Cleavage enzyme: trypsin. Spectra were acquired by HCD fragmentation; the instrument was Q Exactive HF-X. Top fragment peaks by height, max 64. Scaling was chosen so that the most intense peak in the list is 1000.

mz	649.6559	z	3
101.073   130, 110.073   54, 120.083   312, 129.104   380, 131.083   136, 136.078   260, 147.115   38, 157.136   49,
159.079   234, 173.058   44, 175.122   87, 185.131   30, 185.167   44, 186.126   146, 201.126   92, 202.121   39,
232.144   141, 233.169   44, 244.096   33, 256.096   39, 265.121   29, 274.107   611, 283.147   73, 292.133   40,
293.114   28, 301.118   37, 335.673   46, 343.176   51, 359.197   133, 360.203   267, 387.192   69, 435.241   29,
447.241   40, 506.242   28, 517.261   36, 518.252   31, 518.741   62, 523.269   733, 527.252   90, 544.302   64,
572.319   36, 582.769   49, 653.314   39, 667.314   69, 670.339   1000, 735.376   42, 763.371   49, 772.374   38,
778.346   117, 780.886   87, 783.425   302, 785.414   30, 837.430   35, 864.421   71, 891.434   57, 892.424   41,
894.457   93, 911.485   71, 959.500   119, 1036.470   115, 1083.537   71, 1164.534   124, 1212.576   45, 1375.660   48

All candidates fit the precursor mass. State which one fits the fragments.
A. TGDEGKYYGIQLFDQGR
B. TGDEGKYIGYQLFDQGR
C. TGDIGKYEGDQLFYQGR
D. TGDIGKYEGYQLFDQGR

The peptide is TGDIGKYEGDQLFYQGR (C). b and y ion matches: 8 for A, 10 for B, 21 for C and 12 for D.

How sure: confident
What each peak is: y_1 (175.12) | y_2 (232.14) | y_3 (360.20) | y_4 (523.27) | y_5 (670.34) | y_5^2+ (335.67) | y_6 (783.43) | y_7 (911.49) | y_9 (1083.54) | y_10 (1212.58) | y_13^2+ (780.89) | y_14^2+ (837.43) | b_2 (159.08) | b_3 (274.11) | b_4 (387.19) | b_7 (735.38) | b_8 (864.42) | b_10 (1036.47) | b_10^2+ (518.74) | b_11 (1164.53) | b_11^2+ (582.77) | y_3-17 (343.18) | y_4-17 (506.24) | y_5-17 (653.31) | y_7-17 (894.46) | y_13-17^2+ (772.37) | b_3-18 (256.10) | a_2 (131.08) | a_4 (359.20) | internal GD (173.06) | internal GK (186.13) | internal DQ (244.10) | internal YE-28 (265.12) | internal YQ (292.13) | internal YE (293.11) | internal GDQ (301.12) | Q immonium (101.07) | F immonium (120.08) | Y immonium (136.08)